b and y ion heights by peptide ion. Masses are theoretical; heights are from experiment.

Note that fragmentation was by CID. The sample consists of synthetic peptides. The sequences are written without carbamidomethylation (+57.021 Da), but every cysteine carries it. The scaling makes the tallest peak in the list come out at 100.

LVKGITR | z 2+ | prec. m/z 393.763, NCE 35
175.119   8 y1;
213.160   14 b2;
256.184   1 b5^2;
276.167   5 y2;
287.687   100 y5^2;
337.221   21 y6^2;
341.255   2 b3;
389.251   3 y3;
398.276   1 b4;
446.272   71 y4;
511.360   3 b5;
574.367   79 y5;
612.408   3 b6;
673.436   4 y6

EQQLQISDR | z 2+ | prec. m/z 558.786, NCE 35
175.119   3 y1;
258.108   3 b2;
290.146   10 y2;
366.206   1 y6^2;
377.178   100 y3;
386.167   2 b3;
430.235   11 y7^2;
490.262   75 y4;
494.265   1 y8^2;
499.251   3 b4;
618.321   64 y5;
627.310   4 b5;
731.405   23 y6;
740.394   7 b6;
827.426   2 b7;
859.463   16 y7;
942.453   1 b8;
987.522   1 y8

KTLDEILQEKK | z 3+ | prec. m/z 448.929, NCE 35
138.108   2 y2^2;
147.113   5 y1;
230.150   1 b2;
266.658   2 y4^2;
275.208   35 y2;
294.155   1 b5^2;
323.200   16 y5^2;
343.234   1 b3;
350.697   1 b6^2;
379.742   40 y6^2;
404.250   8 y3;
407.239   2 b7^2;
444.263   4 y7^2;
458.261   4 b4;
471.269   2 b8^2;
501.777   8 y8^2;
532.309   27 y4;
535.790   11 b9^2;
558.319   30 y9^2;
587.304   21 b5;
599.838   6 b10^2;
608.843   100 y10^2;
645.393   22 y5;
700.388   21 b6;
758.477   1 y6;
813.472   6 b7;
887.520   1 y7;
941.530   1 b8;
1002.547   2 y8;
1070.573   3 b9;
1115.631   1 y9

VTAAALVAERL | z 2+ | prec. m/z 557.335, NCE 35
201.123   2 b2;
272.160   1 b3;
288.203   5 y2;
343.198   2 b4;
386.240   1 y7^2;
414.235   5 b5;
417.246   13 y3;
421.758   1 y8^2;
457.277   1 y9^2;
488.283   19 y4;
491.788   100 b10^2;
507.801   1 y10^2;
527.319   11 b6;
587.351   17 y5;
626.387   12 b7;
697.424   9 b8;
700.435   10 y6;
771.472   6 y7;
826.467   4 b9;
842.509   2 y8;
913.547   6 y9;
982.568   3 b10;
1014.594   1 y10

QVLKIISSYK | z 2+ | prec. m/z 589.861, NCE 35
228.134   16 b2;
299.166   1 y5^2;
310.176   7 y2;
341.218   13 b3;
348.244   1 b6^2;
397.208   14 y3;
419.755   13 y7^2;
435.276   1 b8^2;
469.313   8 b4;
476.297   26 y8^2;
484.240   43 y4;
516.808   8 b9^2;
525.832   22 y9^2;
597.324   58 y5;
695.481   11 b6;
710.408   82 y6;
782.513   3 b7;
838.503   50 y7;
869.545   4 b8;
951.587   100 y8;
1032.609   20 b9;
1050.656   6 y9

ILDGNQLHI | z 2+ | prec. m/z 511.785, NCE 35
227.175   22 b2;
269.161   4 y2;
341.188   1 y6^2;
342.202   7 b3;
382.245   5 y3;
398.701   4 y7^2;
399.224   5 b4;
446.238   14 b8^2;
455.243   12 y8^2;
624.346   4 y5;
641.325   2 b6;
681.368   12 y6;
754.409   1 b7;
796.395   100 y7;
891.468   3 b8;
909.479   7 y8

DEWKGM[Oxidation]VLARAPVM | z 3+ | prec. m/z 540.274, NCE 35
245.077   4 b2;
249.127   1 y2;
280.129   1 b4^2;
287.163   1 y5^2;
322.681   1 y6^2;
346.180   1 y3;
379.223   2 y7^2;
382.158   1 b6^2;
428.757   1 y8^2;
431.156   1 b3;
431.692   4 b7^2;
488.234   9 b8^2;
502.275   3 y9^2;
530.786   12 y10^2;
559.251   1 b4;
594.833   3 y11^2;
601.803   3 b10^2;
616.273   2 b5;
637.322   9 b11^2;
644.355   13 y6;
685.848   3 b12^2;
687.873   37 y12^2;
735.382   100 b13^2;
752.394   1 y13^2;
757.439   3 y7;
763.308   1 b6;
856.507   1 y8;
862.376   4 b7;
975.460   1 b8;
1003.543   1 y9;
1046.498   1 b9;
1060.564   1 y10

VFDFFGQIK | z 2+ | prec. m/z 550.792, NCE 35
247.144   21 b2;
260.197   2 y2;
362.171   15 b3;
370.211   1 y6^2;
388.255   2 y3;
427.724   1 y7^2;
445.277   19 y4;
501.258   5 y8^2;
509.239   7 b4;
592.345   22 y5;
656.308   9 b5;
713.329   2 b6;
739.414   20 y6;
841.388   3 b7;
854.441   100 y7;
954.472   6 b8;
1001.509   7 y8

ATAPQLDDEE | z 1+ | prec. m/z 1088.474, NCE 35
392.130   1 y3;
469.241   2 b5;
507.157   1 y4;
582.325   3 b6;
620.241   3 y5;
697.352   6 b7;
748.300   1 y6;
812.378   8 b8;
845.352   100 y7;
916.389   25 y8;
941.421   18 b9;
1017.437   1 y9

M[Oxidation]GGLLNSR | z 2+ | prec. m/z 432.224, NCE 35
175.119   9 y1;
205.064   19 b2;
245.143   1 y4^2;
262.086   43 b3;
262.151   43 y2;
301.685   1 y5^2;
375.170   36 b4;
376.194   53 y3;
488.254   21 b5;
489.278   100 y4;
602.297   31 b6;
602.362   31 y5;
659.383   22 y6;
689.329   2 b7;
716.405   16 y7

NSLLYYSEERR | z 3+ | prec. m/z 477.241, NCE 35
166.114   2 y2^2;
175.119   1 y1;
202.082   10 b2;
230.635   2 y3^2;
295.156   1 y4^2;
315.166   15 b3;
331.220   1 y2;
338.672   1 y5^2;
420.204   7 y6^2;
428.250   5 b4;
460.263   6 y3;
501.736   35 y7^2;
558.278   62 y8^2;
589.305   1 y4;
591.314   1 b5;
614.820   100 y9^2;
658.336   18 y10^2;
676.337   1 y5;
754.377   1 b6;
839.401   1 y6;
841.409   1 b7;
970.452   1 b8;
1099.494   1 b9